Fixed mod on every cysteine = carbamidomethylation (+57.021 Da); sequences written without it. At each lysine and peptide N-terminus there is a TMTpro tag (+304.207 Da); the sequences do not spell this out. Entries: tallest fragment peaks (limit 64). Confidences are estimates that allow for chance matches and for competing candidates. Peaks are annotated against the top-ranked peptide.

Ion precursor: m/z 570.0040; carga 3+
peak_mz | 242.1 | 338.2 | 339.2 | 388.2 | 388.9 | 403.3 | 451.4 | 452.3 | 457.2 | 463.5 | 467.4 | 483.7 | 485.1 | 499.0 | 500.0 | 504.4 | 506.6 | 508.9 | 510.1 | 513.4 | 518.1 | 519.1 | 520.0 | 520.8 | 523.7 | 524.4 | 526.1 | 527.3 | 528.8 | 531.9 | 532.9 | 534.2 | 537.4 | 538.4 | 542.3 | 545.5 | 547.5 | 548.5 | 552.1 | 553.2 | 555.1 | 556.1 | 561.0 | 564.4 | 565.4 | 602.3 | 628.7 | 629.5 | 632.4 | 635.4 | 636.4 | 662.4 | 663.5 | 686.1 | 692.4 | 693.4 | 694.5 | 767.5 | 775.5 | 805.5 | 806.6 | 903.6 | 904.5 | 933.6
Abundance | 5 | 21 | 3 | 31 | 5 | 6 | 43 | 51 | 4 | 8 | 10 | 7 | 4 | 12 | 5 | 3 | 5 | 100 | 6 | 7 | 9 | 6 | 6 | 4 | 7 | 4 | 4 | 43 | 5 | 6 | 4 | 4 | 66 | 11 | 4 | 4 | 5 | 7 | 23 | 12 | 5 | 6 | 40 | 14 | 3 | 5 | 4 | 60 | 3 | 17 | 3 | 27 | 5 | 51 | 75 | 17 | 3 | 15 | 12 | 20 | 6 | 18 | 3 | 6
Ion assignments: 338.2: y2 +YR; 451.4: y3 +I; 564.4: y4 +L; 635.4: y5 +A; 692.4: y6 +G; 805.5: y7 +L; 403.3: y7^2+; 933.6: y8 +Q; 467.4: y8^2+; 662.4: b3 +EEV; 775.5: b4 +L; 903.6: b5 +Q; 452.3: b5^2+; 508.9: b6^2+ +L; 537.4: b7^2+ +G; 629.5: b9^2+ +AL; 686.1: b10^2+ +I; 767.5: b11^2+ +Y; 565.4: y4 iso1; 636.4: y5 iso1; 663.5: b3 iso1; 693.4: y6 iso1; 806.6: y7 iso1; 904.5: b5 iso1
Top candidate: EEVLQLGALIYR
Posterior probability: 0.99
Modifications: only the fixed ones
Chemical formula: C72[13C]7H131N17[15N]2O22
Error: +0.6 ppm
Bonds covered: 9 of 11
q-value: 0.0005
Neutral mass: 1706.990 Da
Order not shown by the fragments: E1-V3

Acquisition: The material is from Homo sapiens. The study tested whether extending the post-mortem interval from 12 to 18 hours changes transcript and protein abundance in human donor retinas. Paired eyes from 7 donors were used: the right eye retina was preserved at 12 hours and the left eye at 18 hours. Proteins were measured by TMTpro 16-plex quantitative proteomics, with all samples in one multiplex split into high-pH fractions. Recorded for this sample: material: retina (macular punch inferior to fovea); mixed in multiplex: post-mortem interval 12 h and 18 h, 7 donors; fraction: high pH fraction 30% acetonitrile. Digestion: trypsin. The fragmentation method was CID, and the measurements were made on Orbitrap Eclipse. Fragments were measured at unit resolution, so match them within 0.5 m/z.